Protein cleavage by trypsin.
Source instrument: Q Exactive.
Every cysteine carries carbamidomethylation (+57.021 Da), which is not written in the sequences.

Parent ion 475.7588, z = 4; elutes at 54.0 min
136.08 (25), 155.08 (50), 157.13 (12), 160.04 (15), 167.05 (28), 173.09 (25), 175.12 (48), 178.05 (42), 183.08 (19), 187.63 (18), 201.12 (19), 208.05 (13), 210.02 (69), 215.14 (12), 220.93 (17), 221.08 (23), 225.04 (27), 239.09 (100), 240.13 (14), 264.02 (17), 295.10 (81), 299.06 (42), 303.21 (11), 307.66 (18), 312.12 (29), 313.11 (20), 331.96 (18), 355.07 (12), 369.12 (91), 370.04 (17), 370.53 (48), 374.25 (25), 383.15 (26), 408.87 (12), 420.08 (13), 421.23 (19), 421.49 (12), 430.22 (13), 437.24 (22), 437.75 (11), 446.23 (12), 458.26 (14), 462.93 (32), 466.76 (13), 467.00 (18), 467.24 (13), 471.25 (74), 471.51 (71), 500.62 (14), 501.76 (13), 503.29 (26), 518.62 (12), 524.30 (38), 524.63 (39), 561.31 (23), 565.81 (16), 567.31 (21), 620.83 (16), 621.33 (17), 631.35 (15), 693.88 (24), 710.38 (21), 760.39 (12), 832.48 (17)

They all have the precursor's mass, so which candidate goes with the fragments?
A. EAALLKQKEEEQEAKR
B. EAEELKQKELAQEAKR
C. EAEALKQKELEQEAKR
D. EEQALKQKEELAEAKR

C - EAEALKQKELEQEAKR.

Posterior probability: 99%
Peak labels: 175.12 is y1; 303.21 is y2; 374.25 is y3; 187.63 is y3^2; 503.29 is y4; 631.35 is y5; 760.39 is y6; 437.24 is y7^2; 501.76 is y8^2; 565.81 is y9^2; 693.88 is y11^2; 462.93 is y11^3; 500.62 is y12^3; 524.30 is y13^3; 567.31 is y14^3; 307.66 is y5-NH3^2; 620.83 is y10-H2O^2; 621.33 is y10-NH3^2; 183.08 is b2-H2O; 312.12 is b3-H2O; 383.15 is b4-H2O; 173.09 is a2; 471.25 is precursor-H2O^4; 471.51 is precursor-NH3^4